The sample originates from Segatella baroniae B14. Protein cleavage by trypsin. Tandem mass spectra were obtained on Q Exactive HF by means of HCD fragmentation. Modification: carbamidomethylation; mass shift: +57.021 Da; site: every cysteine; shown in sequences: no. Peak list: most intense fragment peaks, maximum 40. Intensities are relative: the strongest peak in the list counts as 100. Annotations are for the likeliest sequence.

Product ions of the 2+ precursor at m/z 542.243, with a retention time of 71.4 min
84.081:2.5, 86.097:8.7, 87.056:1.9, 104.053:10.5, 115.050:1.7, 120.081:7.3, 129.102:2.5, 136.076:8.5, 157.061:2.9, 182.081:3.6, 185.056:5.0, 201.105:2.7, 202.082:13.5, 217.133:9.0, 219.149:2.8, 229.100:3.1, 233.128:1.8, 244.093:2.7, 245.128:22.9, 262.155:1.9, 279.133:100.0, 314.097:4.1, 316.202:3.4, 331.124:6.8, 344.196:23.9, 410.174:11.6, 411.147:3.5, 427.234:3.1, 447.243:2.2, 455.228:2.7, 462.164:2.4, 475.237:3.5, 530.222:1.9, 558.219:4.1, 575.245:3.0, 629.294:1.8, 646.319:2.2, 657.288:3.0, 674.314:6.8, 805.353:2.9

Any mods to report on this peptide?
None.

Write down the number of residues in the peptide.
9 amino acid residues.

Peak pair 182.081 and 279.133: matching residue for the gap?
The gap equals 97.052 and corresponds to proline (P), which has a residue mass of 97.053.

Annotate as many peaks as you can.
87.056,imm(N)
104.053,imm(M)
120.081,imm(F)
136.076,imm(Y)
182.081,y1
185.056,b2-NH3
201.105,int MP-CO
202.082,b2
217.133,int PF-CO
229.100,int MP
244.093,int NE
245.128,int PF
279.133,y2
314.097,b3-NH3
331.124,b3
344.196,int PFV
410.174,y3
411.147,b4-NH3
475.237,int PFVM
558.219,b5-NH3
575.245,b5
646.319,a6
657.288,b6-NH3
674.314,b6
805.353,b7

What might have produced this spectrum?
SNEPFVMPY (0.99)

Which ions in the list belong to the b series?
b2, b3, b5, b6 and b7.

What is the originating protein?
Uncharacterized protein (PBR_1730, D8DW09), residues 399 to 407.

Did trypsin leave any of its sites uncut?
It has none.